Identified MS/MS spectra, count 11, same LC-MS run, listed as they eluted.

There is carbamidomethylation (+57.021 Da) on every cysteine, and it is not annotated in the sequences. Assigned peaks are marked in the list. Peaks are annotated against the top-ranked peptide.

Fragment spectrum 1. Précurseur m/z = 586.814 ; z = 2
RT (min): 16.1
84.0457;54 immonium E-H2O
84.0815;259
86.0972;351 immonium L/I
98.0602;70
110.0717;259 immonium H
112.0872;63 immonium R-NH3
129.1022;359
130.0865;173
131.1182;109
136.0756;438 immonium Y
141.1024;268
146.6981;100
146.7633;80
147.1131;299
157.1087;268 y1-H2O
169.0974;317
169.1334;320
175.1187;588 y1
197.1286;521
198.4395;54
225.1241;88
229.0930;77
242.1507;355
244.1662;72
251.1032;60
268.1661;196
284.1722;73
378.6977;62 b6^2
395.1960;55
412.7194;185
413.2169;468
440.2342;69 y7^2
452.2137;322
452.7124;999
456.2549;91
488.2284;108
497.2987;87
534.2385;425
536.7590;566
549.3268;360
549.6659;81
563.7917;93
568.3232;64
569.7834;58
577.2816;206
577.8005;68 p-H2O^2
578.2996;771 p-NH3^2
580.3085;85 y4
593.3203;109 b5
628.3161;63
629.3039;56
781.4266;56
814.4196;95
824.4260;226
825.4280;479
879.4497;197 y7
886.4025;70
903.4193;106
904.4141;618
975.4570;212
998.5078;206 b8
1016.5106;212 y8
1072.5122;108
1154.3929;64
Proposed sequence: RHVAEYIER
Confidence: very likely, 95%
Lower-ranked matches: none found
Formula: C51H81N17O15
Bond coverage: 5 of 8

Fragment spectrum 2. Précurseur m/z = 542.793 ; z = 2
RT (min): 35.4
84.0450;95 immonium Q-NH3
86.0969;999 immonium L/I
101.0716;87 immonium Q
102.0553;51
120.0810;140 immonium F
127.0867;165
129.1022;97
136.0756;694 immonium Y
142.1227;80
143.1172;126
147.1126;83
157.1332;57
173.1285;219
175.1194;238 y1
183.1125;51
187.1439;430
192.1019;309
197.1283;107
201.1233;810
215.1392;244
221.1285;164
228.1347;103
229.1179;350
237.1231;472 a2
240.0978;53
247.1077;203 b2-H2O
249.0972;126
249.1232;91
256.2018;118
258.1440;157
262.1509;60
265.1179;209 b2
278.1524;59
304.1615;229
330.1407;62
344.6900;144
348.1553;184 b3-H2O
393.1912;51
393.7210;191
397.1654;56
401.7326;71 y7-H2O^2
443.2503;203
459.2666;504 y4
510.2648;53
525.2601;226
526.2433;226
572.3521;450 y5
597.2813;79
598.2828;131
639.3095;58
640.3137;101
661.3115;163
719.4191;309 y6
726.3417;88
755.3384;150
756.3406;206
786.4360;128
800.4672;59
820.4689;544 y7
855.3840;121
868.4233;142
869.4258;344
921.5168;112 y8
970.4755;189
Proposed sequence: YTTFLGQVR
Confidence: near certain, 99%
Lower-ranked matches: none found
Formula: C50H77N13O14
Bond coverage: 6 of 8

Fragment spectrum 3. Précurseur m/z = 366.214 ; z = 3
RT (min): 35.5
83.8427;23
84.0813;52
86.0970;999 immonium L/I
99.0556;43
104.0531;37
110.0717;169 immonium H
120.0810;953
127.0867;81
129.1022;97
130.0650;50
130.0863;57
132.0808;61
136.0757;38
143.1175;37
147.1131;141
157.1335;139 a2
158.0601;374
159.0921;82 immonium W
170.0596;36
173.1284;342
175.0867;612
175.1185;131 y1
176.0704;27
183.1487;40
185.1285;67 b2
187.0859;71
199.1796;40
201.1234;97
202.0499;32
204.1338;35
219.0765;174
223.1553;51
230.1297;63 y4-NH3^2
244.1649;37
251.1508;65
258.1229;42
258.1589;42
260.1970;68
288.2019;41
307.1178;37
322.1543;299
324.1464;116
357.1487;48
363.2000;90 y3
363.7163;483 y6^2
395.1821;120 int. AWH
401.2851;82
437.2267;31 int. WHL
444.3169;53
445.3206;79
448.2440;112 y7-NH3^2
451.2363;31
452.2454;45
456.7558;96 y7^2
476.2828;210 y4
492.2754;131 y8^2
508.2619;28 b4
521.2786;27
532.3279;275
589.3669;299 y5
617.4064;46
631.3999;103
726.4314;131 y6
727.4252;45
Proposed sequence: LAWHLLTSR
Confidence: near certain, 99%
Lower-ranked matches: none found
Formula: C51H81N15O12
Bond coverage: 7 of 8

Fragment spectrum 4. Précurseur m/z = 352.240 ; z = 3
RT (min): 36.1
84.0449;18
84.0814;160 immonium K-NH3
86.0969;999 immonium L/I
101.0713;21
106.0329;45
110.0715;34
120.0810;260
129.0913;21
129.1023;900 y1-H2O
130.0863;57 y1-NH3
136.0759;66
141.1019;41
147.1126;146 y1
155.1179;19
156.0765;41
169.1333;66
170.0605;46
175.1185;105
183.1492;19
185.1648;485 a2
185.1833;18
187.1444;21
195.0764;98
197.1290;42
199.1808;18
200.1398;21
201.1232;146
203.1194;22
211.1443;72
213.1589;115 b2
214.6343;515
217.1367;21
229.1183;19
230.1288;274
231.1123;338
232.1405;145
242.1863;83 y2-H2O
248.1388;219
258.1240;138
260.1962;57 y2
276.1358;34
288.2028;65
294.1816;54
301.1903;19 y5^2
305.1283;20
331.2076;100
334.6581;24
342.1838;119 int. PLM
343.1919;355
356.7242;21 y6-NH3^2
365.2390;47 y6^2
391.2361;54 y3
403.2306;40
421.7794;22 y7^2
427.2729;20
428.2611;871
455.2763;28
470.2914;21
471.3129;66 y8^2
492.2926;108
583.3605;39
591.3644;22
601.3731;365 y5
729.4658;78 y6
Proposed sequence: LVLKPLMIK
Confidence: near certain, 99%
Lower-ranked matches: none found
Formula: C51H95N11O10S
Bond coverage: 7 of 8

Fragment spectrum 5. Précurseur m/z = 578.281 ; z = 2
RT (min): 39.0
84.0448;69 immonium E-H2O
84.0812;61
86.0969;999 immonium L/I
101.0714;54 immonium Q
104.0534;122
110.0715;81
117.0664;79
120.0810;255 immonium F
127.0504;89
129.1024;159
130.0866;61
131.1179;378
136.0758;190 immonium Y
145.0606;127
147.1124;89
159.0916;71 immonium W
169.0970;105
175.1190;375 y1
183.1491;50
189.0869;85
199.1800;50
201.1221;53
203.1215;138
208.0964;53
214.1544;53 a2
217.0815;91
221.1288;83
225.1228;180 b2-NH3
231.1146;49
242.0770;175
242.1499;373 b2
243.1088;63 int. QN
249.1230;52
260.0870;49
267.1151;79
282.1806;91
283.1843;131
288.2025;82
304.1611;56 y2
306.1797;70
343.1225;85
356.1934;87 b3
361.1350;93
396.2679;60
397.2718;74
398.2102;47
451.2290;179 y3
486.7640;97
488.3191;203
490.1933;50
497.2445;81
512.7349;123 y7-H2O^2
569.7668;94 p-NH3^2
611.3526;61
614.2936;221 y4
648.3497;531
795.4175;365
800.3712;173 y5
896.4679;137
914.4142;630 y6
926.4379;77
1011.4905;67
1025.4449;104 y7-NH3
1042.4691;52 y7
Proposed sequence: LQNWYFER
Confidence: near certain, 99%
Lower-ranked matches: none found
Formula: C55H74N14O14
Bond coverage: 7 of 7

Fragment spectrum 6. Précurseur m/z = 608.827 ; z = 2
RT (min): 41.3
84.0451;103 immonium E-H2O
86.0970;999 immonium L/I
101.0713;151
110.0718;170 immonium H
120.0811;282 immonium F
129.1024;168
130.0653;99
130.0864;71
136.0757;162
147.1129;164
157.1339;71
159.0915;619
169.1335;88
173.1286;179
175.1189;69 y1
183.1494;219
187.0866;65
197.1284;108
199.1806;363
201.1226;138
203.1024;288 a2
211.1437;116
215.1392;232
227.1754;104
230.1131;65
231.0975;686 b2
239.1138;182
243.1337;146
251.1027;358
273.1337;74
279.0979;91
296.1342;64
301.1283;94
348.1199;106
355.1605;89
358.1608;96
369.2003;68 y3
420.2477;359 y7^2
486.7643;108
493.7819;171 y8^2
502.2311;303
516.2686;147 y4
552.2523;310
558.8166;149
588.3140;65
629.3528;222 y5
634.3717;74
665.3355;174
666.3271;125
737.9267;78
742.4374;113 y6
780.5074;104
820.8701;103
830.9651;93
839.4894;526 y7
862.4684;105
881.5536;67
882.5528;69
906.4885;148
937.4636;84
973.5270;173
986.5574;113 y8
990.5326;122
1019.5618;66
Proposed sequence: TEFPILFHGR
Confidence: near certain, 99%
Lower-ranked matches: none found
Formula: C58H85N15O14
Bond coverage: 7 of 9

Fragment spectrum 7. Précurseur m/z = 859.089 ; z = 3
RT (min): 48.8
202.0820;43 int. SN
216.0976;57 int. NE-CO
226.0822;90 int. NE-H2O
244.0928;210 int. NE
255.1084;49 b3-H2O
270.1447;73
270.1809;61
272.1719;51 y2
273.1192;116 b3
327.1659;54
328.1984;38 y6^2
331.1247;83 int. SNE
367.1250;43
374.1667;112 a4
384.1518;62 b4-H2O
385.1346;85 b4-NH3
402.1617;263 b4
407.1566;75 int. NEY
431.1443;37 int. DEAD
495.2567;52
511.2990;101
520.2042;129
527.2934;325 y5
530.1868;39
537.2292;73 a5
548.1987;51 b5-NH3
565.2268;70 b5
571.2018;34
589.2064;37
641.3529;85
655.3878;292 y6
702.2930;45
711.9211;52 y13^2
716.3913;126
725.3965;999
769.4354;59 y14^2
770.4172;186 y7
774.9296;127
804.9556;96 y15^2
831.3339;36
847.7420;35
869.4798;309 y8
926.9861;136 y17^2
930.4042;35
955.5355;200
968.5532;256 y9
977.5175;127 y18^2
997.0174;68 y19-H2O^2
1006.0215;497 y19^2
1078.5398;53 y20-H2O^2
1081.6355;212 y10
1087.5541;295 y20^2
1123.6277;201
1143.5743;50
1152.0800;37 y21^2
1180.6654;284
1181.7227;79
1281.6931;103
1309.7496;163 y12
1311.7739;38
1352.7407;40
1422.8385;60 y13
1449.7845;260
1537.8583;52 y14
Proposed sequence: ASNEYGTDEADIEVIVVDKPGTPR
Confidence: near certain, 99%
Lower-ranked matches: none found
Formula: C110H175N29O42
Bond coverage: 16 of 23

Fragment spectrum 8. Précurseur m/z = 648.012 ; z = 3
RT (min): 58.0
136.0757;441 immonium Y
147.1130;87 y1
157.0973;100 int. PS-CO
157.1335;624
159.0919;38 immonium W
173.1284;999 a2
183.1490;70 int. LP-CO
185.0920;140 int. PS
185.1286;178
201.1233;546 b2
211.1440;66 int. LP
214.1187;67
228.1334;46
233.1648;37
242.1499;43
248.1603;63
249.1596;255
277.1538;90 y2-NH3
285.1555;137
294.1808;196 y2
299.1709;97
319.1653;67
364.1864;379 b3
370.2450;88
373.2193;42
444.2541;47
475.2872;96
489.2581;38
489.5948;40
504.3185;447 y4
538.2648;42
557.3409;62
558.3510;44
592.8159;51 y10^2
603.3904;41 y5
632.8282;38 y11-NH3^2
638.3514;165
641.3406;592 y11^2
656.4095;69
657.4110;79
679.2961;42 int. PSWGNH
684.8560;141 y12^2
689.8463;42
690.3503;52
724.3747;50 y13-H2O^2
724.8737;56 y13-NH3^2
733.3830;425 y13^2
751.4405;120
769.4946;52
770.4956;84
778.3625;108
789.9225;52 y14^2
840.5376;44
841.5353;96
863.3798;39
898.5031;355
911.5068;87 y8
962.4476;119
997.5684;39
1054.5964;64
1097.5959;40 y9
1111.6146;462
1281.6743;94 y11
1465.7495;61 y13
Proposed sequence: TVYLPSPSWGNHVPIFK
Confidence: near certain, 99%
Lower-ranked matches: none found
Formula: C94H136N22O23
Bond coverage: 12 of 16
Likely also present: AIGGVFLYNITK, 2+, precursor 648.37. Ions: b2 185.1286, b3 242.1499, y2 248.1603, b4 299.1709, y4 475.2872, y5 638.3514, y7 898.5031, y8 997.5684, y9 1054.5964, y10 1111.6146

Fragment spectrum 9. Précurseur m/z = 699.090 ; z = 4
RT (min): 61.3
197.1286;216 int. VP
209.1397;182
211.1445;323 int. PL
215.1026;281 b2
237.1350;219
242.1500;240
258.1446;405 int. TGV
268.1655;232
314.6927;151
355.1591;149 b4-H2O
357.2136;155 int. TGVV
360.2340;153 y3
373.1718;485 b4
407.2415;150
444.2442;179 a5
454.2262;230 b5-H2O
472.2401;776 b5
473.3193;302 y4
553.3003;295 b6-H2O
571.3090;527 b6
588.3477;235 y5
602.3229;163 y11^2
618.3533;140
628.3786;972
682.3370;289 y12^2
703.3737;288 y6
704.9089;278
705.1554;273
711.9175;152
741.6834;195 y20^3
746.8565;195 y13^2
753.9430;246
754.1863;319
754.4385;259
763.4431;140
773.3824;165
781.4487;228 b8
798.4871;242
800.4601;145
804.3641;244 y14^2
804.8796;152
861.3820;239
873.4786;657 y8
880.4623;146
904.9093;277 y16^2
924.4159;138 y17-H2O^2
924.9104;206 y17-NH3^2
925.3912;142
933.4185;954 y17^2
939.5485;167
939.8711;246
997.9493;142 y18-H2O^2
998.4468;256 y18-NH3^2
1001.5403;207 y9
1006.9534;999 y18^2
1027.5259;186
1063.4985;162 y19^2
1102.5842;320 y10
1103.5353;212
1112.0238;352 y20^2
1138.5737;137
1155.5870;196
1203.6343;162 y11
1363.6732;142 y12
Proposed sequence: VDTGVVPLFGSNDECTTQGLDDLGKR
Confidence: near certain, 99%
Lower-ranked matches: none found
Formula: C117H189N33O44S
Bond coverage: 19 of 25

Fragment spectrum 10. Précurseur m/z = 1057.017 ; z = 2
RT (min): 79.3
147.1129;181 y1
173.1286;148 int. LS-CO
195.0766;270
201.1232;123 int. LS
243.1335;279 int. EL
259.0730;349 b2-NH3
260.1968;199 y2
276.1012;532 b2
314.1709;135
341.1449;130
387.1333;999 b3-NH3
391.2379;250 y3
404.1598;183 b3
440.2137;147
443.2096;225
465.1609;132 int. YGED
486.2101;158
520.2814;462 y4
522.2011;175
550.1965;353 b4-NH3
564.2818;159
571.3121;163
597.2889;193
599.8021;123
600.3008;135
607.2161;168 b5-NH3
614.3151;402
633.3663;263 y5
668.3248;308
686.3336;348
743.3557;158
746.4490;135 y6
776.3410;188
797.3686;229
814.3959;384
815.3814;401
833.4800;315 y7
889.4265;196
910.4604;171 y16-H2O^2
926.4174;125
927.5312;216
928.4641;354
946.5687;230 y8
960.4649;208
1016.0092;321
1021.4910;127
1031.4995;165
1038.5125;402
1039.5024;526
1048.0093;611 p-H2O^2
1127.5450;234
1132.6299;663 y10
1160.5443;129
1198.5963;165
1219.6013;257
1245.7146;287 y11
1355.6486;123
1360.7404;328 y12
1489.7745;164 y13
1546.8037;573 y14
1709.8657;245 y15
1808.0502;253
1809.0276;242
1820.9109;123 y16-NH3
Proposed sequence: QM[Oxidation]QYGEDLGELSLIEMLK
Confidence: near certain, 99%
Lower-ranked matches: none found
Formula: C91H149N21O32S2
Bond coverage: 15 of 17

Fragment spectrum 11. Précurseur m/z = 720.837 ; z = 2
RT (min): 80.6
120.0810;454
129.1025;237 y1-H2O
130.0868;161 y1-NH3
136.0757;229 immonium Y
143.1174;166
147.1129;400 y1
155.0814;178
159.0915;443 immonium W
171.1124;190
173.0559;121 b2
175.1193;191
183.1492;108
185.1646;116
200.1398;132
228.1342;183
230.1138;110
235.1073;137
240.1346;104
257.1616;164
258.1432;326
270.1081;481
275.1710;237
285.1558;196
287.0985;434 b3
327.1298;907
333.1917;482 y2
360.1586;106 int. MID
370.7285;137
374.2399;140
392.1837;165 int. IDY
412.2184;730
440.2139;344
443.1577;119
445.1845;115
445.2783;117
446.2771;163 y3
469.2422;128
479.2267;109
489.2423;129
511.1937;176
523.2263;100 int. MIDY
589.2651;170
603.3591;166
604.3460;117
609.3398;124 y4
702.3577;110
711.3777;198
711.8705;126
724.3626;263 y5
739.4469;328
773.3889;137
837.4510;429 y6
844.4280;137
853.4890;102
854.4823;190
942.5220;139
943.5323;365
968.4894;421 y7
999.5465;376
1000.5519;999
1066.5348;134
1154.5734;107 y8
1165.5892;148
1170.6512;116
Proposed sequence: DGNWMIDYIWK
Confidence: near certain, 99%
Lower-ranked matches: none found
Formula: C68H93N15O18S
Bond coverage: 9 of 10

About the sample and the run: Origin (species): Psylliodes chrysocephalus. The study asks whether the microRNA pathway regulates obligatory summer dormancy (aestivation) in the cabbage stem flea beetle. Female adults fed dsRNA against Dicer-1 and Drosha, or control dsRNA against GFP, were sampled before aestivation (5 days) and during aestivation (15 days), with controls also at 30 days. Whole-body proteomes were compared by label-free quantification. Experimental condition: material: whole body, adult females (pool of 4). Enzyme used for proteolysis: trypsin. Run on Q Exactive, fragmented with HCD.